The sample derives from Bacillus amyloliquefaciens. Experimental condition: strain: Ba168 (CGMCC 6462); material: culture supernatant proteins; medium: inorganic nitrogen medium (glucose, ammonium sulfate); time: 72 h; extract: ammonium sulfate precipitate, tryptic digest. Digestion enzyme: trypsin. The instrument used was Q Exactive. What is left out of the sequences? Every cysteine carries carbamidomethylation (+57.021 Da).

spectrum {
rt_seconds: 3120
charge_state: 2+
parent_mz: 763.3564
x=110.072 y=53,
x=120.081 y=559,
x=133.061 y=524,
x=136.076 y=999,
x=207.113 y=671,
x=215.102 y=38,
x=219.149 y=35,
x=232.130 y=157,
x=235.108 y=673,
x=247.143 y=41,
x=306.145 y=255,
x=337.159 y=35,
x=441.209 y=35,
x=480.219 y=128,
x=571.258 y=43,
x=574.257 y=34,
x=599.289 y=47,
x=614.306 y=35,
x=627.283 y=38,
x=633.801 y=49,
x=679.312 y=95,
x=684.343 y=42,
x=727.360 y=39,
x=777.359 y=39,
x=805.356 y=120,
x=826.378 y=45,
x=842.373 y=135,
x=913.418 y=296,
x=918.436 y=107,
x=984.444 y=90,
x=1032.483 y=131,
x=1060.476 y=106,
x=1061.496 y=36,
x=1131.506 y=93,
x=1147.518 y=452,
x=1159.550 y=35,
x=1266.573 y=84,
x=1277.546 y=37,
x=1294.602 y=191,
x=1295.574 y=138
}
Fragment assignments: {"133.061": "y1 +N", "232.130": "y2 +V", "235.108": "b2 +YA", "306.145": "b3 +A", "805.356": "b7", "918.436": "b8 +L", "1032.483": "b9 +N", "1147.518": "b10 +D", "574.257": "b10(2+)", "1294.602": "b11 +F", "215.102": "y2-17", "1277.546": "b11-17", "207.113": "a2", "219.149": "internal FV-28", "247.143": "internal FV", "337.159": "internal AQH", "480.219": "internal HLND", "110.072": "immonium H", "120.081": "immonium F", "136.076": "immonium Y"}
Suggested sequence: YAAYAQHLNDFVN
Match confidence: very strong
Mods: none
Molecular formula: C70H96N18O21
Theoretical neutral mass: 1524.6997 Da
Intensity explained: 78%
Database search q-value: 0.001
Neutral mass: 1524.698 Da
Termini: one end was not made by the enzyme